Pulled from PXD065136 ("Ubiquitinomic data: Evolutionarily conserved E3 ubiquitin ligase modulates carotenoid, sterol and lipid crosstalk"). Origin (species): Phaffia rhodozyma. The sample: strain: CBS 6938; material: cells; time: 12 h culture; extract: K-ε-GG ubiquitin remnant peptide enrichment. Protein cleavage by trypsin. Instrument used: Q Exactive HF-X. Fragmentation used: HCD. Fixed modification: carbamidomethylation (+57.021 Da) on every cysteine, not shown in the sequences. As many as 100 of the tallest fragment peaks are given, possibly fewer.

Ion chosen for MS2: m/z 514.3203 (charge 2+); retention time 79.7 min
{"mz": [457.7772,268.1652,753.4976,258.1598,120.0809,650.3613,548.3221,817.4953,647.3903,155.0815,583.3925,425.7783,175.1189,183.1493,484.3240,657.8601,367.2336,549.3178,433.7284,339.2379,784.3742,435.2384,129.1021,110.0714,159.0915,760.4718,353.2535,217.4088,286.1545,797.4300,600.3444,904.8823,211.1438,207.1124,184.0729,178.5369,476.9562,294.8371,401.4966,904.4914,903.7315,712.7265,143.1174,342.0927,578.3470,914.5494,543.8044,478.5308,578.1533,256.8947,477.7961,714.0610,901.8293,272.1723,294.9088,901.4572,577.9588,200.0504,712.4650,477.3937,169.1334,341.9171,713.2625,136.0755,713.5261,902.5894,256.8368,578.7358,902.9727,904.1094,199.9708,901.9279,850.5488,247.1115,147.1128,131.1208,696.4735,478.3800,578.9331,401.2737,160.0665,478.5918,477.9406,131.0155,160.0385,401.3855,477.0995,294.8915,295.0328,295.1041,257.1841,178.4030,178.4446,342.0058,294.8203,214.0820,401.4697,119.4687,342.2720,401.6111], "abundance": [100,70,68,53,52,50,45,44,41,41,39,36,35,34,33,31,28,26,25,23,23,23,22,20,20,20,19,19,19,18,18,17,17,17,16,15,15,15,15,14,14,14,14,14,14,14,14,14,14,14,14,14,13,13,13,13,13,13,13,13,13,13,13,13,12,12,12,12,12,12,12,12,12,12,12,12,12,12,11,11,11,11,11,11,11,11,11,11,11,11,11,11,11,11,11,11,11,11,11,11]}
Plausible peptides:
- LPGLVIIM(+15.99)R: 0.99
Chemical formula: C47H86N12O11S
Calculated mass: 1026.6260 Da
Mass error: +0.1 ppm
Share of listed intensity explained: 34%
Bonds covered: 7 of 8
Protein: Phospho-2-dehydro-3-deoxyheptonate aldolase (A0A0F7SXN0)
Position in protein: 86-94
Observed mass: 1026.626 Da
Stretches of unproven order: I7-M8
Assigned peaks: 175.1189 -> y1 +R | 435.2384 -> y3 +IM(+15.99) | 548.3221 -> y4 +I | 647.3903 -> y5 +V | 760.4718 -> y6 +L | 817.4953 -> y7 +G | 914.5494 -> y8 +P | 457.7772 -> y8^2+ | 211.1438 -> b2 +LP | 268.1652 -> b3 +G | 484.3240 -> y4-64 | 583.3925 -> y5-64 | 696.4735 -> y6-64 | 753.4976 -> y7-64 | 850.5488 -> y8-64 | 425.7783 -> y8-64^2+ | 183.1493 -> a2 | 367.2336 -> int(PGLV)